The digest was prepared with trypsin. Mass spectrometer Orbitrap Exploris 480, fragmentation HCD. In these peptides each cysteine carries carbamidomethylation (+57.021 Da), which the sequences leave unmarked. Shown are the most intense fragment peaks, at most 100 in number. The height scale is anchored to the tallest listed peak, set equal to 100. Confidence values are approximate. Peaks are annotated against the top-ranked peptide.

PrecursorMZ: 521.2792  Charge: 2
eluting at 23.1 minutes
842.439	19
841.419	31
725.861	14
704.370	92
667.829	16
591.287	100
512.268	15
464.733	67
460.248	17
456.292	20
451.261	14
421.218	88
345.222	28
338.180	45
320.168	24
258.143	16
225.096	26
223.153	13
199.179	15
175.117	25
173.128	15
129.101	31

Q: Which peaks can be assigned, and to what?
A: 173.128 (a2), 175.117 (y1), 225.096 (internal SH), 320.168 (b3-H2O), 338.180 (b3), 345.222 (y3), 421.218 (y7^2), 451.261 (b4), 460.248 (y4), 464.733 (y8^2), 512.268 (parent-H2O^2), 591.287 (y5), 704.370 (y6)

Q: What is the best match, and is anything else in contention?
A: LSHLMDVAR [0.99]

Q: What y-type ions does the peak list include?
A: y1, y3, y4, y5, y6, y7 and y8.